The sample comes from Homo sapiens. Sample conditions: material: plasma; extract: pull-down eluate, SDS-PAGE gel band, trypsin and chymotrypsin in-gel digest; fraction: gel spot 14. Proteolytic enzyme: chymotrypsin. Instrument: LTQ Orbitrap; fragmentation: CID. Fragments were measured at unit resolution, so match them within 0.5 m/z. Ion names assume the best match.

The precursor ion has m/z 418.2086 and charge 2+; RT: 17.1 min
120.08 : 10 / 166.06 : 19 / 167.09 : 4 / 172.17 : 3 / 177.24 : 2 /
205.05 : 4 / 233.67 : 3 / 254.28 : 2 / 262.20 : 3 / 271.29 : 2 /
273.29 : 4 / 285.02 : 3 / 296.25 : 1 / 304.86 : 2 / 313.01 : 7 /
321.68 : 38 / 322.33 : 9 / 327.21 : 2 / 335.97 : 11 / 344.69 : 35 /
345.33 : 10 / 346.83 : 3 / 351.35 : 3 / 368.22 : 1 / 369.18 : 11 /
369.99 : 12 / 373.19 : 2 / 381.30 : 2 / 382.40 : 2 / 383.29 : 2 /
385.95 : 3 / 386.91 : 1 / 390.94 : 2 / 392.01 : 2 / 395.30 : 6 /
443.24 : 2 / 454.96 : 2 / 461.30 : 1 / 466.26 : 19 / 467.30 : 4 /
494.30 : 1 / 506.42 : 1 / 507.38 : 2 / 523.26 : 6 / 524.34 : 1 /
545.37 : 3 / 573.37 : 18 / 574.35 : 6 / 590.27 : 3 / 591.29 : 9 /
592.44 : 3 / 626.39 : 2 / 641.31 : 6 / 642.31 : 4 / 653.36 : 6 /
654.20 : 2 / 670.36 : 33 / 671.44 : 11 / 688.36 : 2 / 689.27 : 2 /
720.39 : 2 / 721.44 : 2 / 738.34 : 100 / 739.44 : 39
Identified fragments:
- 166.06: y(1)
- 313.01: y(2)
- 641.31: y(5)
- 738.34: y(6)
- 351.35: b(3)
- 466.26: b(4)
- 523.26: b(5)
- 670.36: b(6)
- 720.39: y(6)-H2O
- 177.24: b(2)-H2O
- 653.36: b(6)-NH3
- 369.99: y(6)++ or y(3)
- 120.08: F immonium
- 467.30: b(4) M+1
- 524.34: b(5) M+1
- 654.20: b(6)-NH3 M+1
- 671.44: b(6) M+1
- 739.44: y(6) M+1
ID: PPRDGFF (prob. 99%)
Chemical formula: C40H54N10O10
Intensity explained: 54%
Peptide ends: one end was not made by the enzyme
Residues the ladder does not order: none